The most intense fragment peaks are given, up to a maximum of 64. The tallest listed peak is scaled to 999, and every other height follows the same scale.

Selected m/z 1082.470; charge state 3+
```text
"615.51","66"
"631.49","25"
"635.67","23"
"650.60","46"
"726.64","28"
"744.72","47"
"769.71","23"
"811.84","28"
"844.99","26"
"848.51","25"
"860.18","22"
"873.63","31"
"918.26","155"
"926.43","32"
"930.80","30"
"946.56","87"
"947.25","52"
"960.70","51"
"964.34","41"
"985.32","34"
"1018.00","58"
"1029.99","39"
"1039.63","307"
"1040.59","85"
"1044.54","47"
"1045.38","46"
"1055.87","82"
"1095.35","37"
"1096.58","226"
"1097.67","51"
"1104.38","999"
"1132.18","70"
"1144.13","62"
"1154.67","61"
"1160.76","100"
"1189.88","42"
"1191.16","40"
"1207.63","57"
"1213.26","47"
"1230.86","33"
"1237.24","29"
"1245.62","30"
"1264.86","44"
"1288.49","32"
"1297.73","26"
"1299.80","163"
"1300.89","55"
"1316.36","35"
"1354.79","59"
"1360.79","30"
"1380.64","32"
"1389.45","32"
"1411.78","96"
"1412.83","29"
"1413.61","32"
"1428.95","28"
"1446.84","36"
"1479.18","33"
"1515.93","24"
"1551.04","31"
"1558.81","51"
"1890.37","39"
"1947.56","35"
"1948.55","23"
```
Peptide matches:
* YEEPEYDIPAFGFD(cam)SEPELSEEPVEDR (65%)
* YEEPEYDIPAFGFDSE(cam)PELSEEPVEDR (20%)
From protein: SH3 and PX domain-containing protein 2A (SH3PXD2A, Q5TCZ1)
Species: Homo sapiens
Neutral mass: 3244.388 Da
Peaks accounted for (first sequence): 615.51 = y5; 650.60 = y11++; 873.63 = y7; 918.26 = y15++; 926.43 = b7; 946.56 = y16++; 960.70 = y8; 1039.63 = b8; 1040.59 = b8 isotope; 1055.87 = y18++; 1104.38 = y19++; 1160.76 = y20++; 1207.63 = b10; 1299.80 = y11; 1300.89 = y11 isotope; 1316.36 = b22++; 1354.79 = b11; 1411.78 = b12; 1428.95 = y12; 1515.93 = y13; 1558.81 = b13

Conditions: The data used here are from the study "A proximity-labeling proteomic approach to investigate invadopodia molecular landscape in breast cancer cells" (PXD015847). The sample material stems from Homo sapiens. Cleaved with trypsin. The mass spectrometer used for acquisition was LTQ Orbitrap Velos. Fragments were measured at unit resolution, so match them within 0.5 m/z.